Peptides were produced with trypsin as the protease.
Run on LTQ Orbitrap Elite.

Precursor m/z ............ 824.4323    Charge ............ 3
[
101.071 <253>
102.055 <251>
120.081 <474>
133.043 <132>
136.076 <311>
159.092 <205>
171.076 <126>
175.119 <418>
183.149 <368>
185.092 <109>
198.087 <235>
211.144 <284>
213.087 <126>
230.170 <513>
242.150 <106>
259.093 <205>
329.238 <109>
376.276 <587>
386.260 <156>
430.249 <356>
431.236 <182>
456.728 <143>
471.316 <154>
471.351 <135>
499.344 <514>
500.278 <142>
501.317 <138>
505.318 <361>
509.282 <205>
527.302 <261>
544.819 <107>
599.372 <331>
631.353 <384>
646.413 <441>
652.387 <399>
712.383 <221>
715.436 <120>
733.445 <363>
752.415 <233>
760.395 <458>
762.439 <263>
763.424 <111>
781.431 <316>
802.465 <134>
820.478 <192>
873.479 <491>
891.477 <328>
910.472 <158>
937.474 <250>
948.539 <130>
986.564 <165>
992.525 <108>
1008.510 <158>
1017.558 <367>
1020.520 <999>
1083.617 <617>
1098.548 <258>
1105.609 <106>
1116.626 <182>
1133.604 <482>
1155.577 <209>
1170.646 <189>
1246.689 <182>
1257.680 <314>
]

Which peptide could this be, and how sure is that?
[+229.1629]-VGIFSSQS[+79.9663]VSSPLLETVQQR
Match confidence: secure, 98%

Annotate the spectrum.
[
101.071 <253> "immonium Q"
102.055 <251> "immonium E"
120.081 <474> "immonium F"
133.043 <132> "?"
136.076 <311> "?"
159.092 <205> "?"
171.076 <126> "?"
175.119 <418> "y_1"
183.149 <368> "?"
185.092 <109> "?"
198.087 <235> "?"
211.144 <284> "?"
213.087 <126> "?"
230.170 <513> "intact tag"
242.150 <106> "?"
259.093 <205> "?"
329.238 <109> "b_1"
376.276 <587> "?"
386.260 <156> "b_2"
430.249 <356> "?"
431.236 <182> "y_3"
456.728 <143> "?"
471.316 <154> "?"
471.351 <135> "a_3"
499.344 <514> "b_3"
500.278 <142> "?"
501.317 <138> "?"
505.318 <361> "?"
509.282 <205> "?"
527.302 <261> "?"
544.819 <107> "?"
599.372 <331> "?"
631.353 <384> "y_5"
646.413 <441> "b_4"
652.387 <399> "?"
712.383 <221> "?"
715.436 <120> "b_5-H2O"
733.445 <363> "b_5"
752.415 <233> "?"
760.395 <458> "y_6"
762.439 <263> "?"
763.424 <111> "?"
781.431 <316> "?"
802.465 <134> "b_6-H2O"
820.478 <192> "b_6"
873.479 <491> "y_7"
891.477 <328> "?"
910.472 <158> "?"
937.474 <250> "?"
948.539 <130> "b_7"
986.564 <165> "y_8"
992.525 <108> "?"
1008.510 <158> "?"
1017.558 <367> "b_8-H3PO4"
1020.520 <999> "?"
1083.617 <617> "y_9"
1098.548 <258> "?"
1105.609 <106> "?"
1116.626 <182> "b_9-H3PO4"
1133.604 <482> "?"
1155.577 <209> "?"
1170.646 <189> "y_10"
1246.689 <182> "?"
1257.680 <314> "y_11"
]

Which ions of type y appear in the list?
y1, y3, y5, y6, y7, y8, y9, y10 and y11.

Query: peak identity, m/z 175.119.
The ion y_1 gives the peak at m/z 175.119; it corresponds to the last residue (R), charge 1+.